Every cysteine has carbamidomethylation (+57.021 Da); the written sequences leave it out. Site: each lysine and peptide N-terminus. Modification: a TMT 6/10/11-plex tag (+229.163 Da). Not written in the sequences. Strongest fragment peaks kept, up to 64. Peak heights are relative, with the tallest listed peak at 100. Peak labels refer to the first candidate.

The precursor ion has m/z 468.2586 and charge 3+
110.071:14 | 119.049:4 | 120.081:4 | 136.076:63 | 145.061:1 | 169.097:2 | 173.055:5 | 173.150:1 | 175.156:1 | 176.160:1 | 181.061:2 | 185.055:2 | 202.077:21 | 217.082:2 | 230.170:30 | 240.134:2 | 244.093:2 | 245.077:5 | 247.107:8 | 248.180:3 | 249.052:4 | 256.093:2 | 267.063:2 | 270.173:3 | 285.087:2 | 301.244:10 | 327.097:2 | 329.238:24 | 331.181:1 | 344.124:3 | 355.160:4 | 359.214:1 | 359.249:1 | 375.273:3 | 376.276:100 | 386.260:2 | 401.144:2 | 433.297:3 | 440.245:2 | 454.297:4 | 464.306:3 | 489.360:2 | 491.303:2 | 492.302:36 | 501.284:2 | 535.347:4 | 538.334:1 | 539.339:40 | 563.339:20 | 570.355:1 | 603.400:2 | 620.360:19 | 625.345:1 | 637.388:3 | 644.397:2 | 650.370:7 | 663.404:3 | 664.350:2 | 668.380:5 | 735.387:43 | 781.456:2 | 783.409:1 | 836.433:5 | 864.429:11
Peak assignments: 136.076 -> Y immonium, 145.061 -> GD-CO internal, 173.055 -> GD internal, 217.082 -> DE-CO internal, 230.170 -> cleaved tag, 244.093 -> AGD internal, 245.077 -> DE internal, 270.173 -> y2++, 301.244 -> a1+, 329.238 -> b1+, 359.249 -> y1-NH3+, 376.276 -> y1+, 464.306 -> a2+, 492.302 -> b2+, 535.347 -> a3+, 539.339 -> y2+, 563.339 -> b3+, 620.360 -> b4+, 650.370 -> y3-H2O+, 668.380 -> y3+, 735.387 -> b5+, 783.409 -> y4+, 836.433 -> a6+, 864.429 -> b6+
Shortlist:
1. VYAGDEYK | near certain
Chemical formula: C59[13C]8H101N11[15N]2O19; Monoisotopic mass: 1401.7546 Da; Precursor error: -0.4 ppm; Share of listed intensity explained: 78%; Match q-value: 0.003; Precursor neutral mass: 1401.754 Da; Peptide ends: one end was not made by the enzyme; Order taken from the database: none

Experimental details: organism=Chryseobacterium sp. P567. Sample details: strain: WX1; material: cells; time: 24 h; medium: doxycycline degradation medium. Proteins were cut into peptides with trypsin. For these measurements the instrument was Orbitrap Exploris 480 and fragmentation was done by HCD.